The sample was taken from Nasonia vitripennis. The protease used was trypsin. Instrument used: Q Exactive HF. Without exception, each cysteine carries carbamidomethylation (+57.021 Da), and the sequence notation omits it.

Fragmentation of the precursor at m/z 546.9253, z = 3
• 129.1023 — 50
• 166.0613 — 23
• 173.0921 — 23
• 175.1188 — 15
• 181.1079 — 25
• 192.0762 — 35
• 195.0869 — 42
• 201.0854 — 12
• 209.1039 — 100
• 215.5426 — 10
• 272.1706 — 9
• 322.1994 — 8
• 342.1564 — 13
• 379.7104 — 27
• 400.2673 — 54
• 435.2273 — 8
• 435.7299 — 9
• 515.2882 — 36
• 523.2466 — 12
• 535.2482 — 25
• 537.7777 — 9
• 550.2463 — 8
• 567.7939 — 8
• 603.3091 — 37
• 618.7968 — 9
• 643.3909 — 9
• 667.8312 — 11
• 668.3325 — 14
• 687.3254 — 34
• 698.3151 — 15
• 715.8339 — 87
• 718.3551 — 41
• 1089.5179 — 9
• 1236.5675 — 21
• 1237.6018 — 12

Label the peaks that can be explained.
y1 (175.1188), y2 (272.1706), y3 (400.2673), y4 (515.2882), y5 (643.3909), y5++ (322.1994), y6++ (379.7104), y9 (1089.5179), y10 (1236.5675), y10++ (618.7968), y11++ (687.3254), y12++ (715.8339), y13+++ (523.2466), b2 (209.1039), b5 (550.2463), y7-H2O++ (435.2273), a2 (181.1079), internal-HG (195.0869), internal-GHF (342.1564), y7-H2O++ M+1 (435.7299)

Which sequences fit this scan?
AHGHFSDEDKDKPR
Est. probability: 99%